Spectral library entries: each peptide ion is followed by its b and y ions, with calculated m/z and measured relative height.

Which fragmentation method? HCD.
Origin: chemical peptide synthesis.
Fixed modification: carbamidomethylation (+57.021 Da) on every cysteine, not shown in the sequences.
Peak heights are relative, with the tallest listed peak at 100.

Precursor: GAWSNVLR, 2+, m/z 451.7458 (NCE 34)
588.35 / 100 (y5)
774.43 / 30 (y6)
501.31 / 27 (y4)
175.12 / 26 (y1)
288.20 / 10 (y2)
387.27 / 9 (y3)
129.07 / 7 (b2)
315.15 / 2 (b3)
387.72 / 1 (y6(2+))
402.18 / 1 (b4)
423.24 / 1 (y7(2+))

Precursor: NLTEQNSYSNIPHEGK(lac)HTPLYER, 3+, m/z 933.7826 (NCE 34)
1535.76 / 100 (y12)
768.38 / 91 (y12(2+))
677.36 / 71 (y5)
228.13 / 59 (b2)
1172.61 / 55 (y9)
1301.65 / 34 (y10)
778.41 / 31 (y6)
915.47 / 29 (y7)
175.12 / 29 (y1)
329.18 / 20 (b3)
719.86 / 16 (y11(2+))
1050.51 / 16 (y17(2+))
925.46 / 14 (y15(2+))
1006.99 / 11 (y16(2+))
304.16 / 10 (y2)
467.22 / 9 (y3)
1115.58 / 8 (y8)
824.93 / 7 (y13(2+))

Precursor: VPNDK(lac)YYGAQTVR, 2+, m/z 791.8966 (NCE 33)
957.48 / 100 (y8)
794.42 / 93 (y7)
742.36 / 79 (y12(2+))
1386.66 / 60 (y11)
631.35 / 57 (y6)
1272.62 / 45 (y10)
1157.59 / 41 (y9)
175.12 / 19 (y1)
426.20 / 13 (b4)
197.13 / 12 (b2)
626.31 / 11 (b5)
503.29 / 10 (y4)
1483.72 / 9 (y12)
574.33 / 9 (y5)
375.24 / 9 (y3)
274.19 / 5 (y2)
789.38 / 3 (b6)
311.17 / 3 (b3)
952.44 / 1 (b7)
1080.50 / 1 (b9)
579.30 / 1 (y9(2+))
1009.46 / 1 (b8)
693.84 / 1 (y11(2+))
1309.61 / 1 (b11)
505.23 / 1 (b8(2+))

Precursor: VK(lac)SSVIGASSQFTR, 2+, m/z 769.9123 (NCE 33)
1239.63 / 100 (y12)
853.42 / 78 (y8)
966.50 / 70 (y9)
300.19 / 47 (b2)
1152.60 / 26 (y11)
387.22 / 16 (b3)
1065.57 / 16 (y10)
725.36 / 14 (y6)
796.39 / 11 (y7)
175.12 / 11 (y1)
474.26 / 9 (b4)
638.33 / 6 (y5)
573.32 / 5 (b5)
423.24 / 3 (y3)
276.17 / 2 (y2)
551.29 / 2 (y4)

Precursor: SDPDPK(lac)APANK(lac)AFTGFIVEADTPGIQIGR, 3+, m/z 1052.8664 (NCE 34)
175.12 / 100 (y1)
740.44 / 66 (y7)
841.49 / 43 (y8)
1027.55 / 33 (y10)
1156.60 / 32 (y11)
956.52 / 31 (y9)
783.35 / 24 (b7)
1255.66 / 24 (y12)
232.14 / 23 (y2)
473.28 / 21 (y4)
345.22 / 11 (y3)
643.39 / 11 (y6)

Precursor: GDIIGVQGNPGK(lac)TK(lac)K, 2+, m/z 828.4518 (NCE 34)
802.47 / 100 (y6)
1257.68 / 49 (y11)
973.53 / 47 (y8)
286.14 / 44 (b3)
1101.59 / 28 (y9)
448.28 / 21 (y3)
456.25 / 11 (b5)
347.23 / 11 (y2)
1200.66 / 11 (y10)
916.51 / 11 (y7)
648.39 / 8 (y4)
147.11 / 7 (y1)
705.41 / 7 (y5)
1370.76 / 6 (y12)
555.31 / 4 (b6)
173.06 / 4 (b2)
399.22 / 3 (b4)
551.30 / 2 (y9(2+))

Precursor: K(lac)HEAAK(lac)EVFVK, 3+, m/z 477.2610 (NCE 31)
147.11 / 100 (y1)
246.18 / 47 (y2)
538.26 / 44 (b4)
469.73 / 38 (b7(2+))
609.30 / 38 (b5)
467.22 / 37 (b3)
621.36 / 36 (y5)
338.18 / 32 (b2)
492.32 / 27 (y4)
615.33 / 20 (y10(2+))
821.48 / 15 (y6)
938.46 / 14 (b7)
405.21 / 12 (b6(2+))
197.13 / 11 (y3(2+))
393.25 / 11 (y3)
269.63 / 7 (b4(2+))
1037.53 / 5 (b8)
809.42 / 3 (b6)
246.66 / 2 (y4(2+))
592.80 / 1 (b9(2+))

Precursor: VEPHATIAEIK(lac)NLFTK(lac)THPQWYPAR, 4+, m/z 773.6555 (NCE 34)
917.46 / 100 (y7)
802.40 / 52 (y12(2+))
948.48 / 50 (b9)
728.87 / 29 (y11(2+))
1061.56 / 28 (b10)
1054.52 / 28 (y8)
915.97 / 22 (y14(2+))
1155.57 / 22 (y9)
949.49 / 21 (b23(3+))
819.44 / 21 (b8)
343.21 / 21 (y3)
175.12 / 16 (y1)
858.95 / 15 (y13(2+))
229.12 / 15 (b2)
678.35 / 14 (y10(2+))
506.27 / 13 (y4)
748.40 / 13 (b7)
635.31 / 12 (b6)
1016.03 / 12 (y15(2+))
534.27 / 9 (b5)
1456.73 / 9 (y11)
820.41 / 9 (y6)
692.35 / 9 (y5)
1355.69 / 5 (y10)
527.76 / 4 (y8(2+))
578.29 / 4 (y9(2+))
631.34 / 4 (b11(2+))
1375.72 / 4 (b12)
463.23 / 4 (b4)
459.24 / 3 (y7(2+))
688.36 / 3 (b12(2+))
744.91 / 3 (b13(2+))
1603.80 / 3 (y12)
535.27 / 2 (y12(3+))